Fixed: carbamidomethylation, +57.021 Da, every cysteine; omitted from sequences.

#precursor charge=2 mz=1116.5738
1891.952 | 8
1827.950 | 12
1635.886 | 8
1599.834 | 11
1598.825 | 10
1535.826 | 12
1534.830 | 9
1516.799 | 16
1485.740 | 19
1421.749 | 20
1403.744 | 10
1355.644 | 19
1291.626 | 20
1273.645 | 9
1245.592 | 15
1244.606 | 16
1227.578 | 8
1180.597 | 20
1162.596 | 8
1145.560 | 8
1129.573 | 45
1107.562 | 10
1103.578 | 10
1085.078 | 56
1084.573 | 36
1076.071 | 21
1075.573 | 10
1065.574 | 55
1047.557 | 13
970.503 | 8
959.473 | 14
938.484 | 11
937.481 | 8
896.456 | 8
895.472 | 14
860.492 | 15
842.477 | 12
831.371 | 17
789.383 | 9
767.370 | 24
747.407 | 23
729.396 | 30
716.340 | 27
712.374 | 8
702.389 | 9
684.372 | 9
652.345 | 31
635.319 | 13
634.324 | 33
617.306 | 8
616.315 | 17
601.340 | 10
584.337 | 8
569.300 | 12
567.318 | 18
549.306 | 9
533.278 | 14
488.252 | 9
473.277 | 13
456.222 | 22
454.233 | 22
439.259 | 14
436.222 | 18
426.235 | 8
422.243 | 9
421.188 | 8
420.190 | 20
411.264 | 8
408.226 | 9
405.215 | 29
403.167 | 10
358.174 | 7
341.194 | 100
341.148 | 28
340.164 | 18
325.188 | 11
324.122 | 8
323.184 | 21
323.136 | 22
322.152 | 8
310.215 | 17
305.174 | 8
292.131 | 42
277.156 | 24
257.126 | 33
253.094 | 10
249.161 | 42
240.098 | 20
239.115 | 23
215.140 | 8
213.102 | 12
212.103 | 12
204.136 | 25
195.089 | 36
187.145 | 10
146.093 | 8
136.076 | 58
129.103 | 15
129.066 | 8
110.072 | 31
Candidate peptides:
- LYQQTLLQDGLKDM(ox)LDHGK (confident)
Mods: oxidation on M14
Calculated monoisotopic mass: 2231.1256 Da
Bond coverage: 15 of 18
Neutral mass: 2231.133 Da
Order not shown by the fragments: L1-Y2, G10-L11, G18-K19
Fragment annotation: 204.136 [y2 +GK]; 341.194 [y3 +H]; 456.222 [y4 +D]; 569.300 [y5 +L]; 716.340 [y6 +M(ox)]; 831.371 [y7 +D]; 959.473 [y8 +K]; 1129.573 [y10 +GL]; 1244.606 [y11 +D]; 1485.740 [y13 +LQ]; 1598.825 [y14 +L]; 1827.950 [y16 +QT]; 277.156 [b2 +LY]; 405.215 [b3 +Q]; 533.278 [b4 +Q]; 634.324 [b5 +T]; 747.407 [b6 +L]; 860.492 [b7 +L]; 1103.578 [b9 +QD]; 1516.799 [b13]; 1891.952 [b16 +M(ox)LD]; 129.103 [y1-H2O]; 323.184 [y3-H2O]; 652.345 [y6-CH4SO]; 767.370 [y7-CH4SO]; 895.472 [y8-CH4SO]; 1065.574 [y10-CH4SO]; 1180.597 [y11-CH4SO]; 1227.578 [y11-NH3]; 1355.644 [y12-NH3]; 1421.749 [y13-CH4SO]; 1534.830 [y14-CH4SO]; 1635.886 [y15-CH4SO]; 616.315 [b5-H2O]; 729.396 [b6-H2O]; 842.477 [b7-H2O]; 937.481 [b16-H2O++]; 249.161 [a2]; 1084.573 [p-CH4SO++]; 1107.562 [p-H2O++]; 187.145 [internal-TL-CO]; 195.089 [internal-HG]; 215.140 [internal-TL]; 253.094 [internal-DH]; 257.126 [internal-QQ]; 292.131 [internal-YQ]; 340.164 [internal-QQT-H2O]; 358.174 [internal-QQT]; 420.190 [internal-YQQ]; 110.072 [imm. H]; 136.076 [imm. Y]; 1085.078 [p-CH4SO++ 13C]; 1535.826 [y14-CH4SO 13C]; 1599.834 [y14 13C]

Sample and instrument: The sample was sourced from Homo sapiens. Enzymatic digestion was performed using trypsin. Peptide fragmentation: HCD.